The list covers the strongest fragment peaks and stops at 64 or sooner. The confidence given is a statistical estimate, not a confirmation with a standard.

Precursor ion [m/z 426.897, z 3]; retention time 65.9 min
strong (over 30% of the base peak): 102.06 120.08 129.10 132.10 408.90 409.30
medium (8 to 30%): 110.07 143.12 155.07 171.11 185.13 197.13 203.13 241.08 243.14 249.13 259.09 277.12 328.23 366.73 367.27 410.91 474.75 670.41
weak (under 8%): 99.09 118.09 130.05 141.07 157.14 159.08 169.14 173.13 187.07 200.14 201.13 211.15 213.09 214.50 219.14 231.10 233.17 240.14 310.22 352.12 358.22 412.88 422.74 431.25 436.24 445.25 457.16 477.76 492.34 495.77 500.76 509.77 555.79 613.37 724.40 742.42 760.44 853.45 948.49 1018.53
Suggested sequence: KEKNLFEEEL [99%]
Chemical formula: C57H91N13O20
Calculated monoisotopic mass: 1277.6503 Da
Matched intensity: 38%
Cleavages seen: 5 of 9
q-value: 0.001
Protein match: Hyaluronan mediated motility receptor (HMMR, O75330)
Residues: 369-378
Stretches of unproven order: K1-L5
Annotation: 102.06 E immonium, 120.08 F immonium, 132.10 y1, 240.14 b2-H2O, 243.14 y2-H2O, 436.24 b7-H2O^2, 445.25 b7^2, 500.76 b8-H2O^2, 509.77 b8^2, 613.37 b5, 742.42 b6-H2O, 760.44 b6, 1018.53 b8

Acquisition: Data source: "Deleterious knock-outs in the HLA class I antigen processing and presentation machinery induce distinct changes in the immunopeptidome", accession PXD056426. The specimen is from Homo sapiens. Sample conditions: strain: HAP1; material: cultured cells; extract: HLA class I immunopeptides (W6/32 immunoprecipitation). No protease digestion was performed before the peptides were measured. MS instrument: Q Exactive HF | fragmentation: HCD.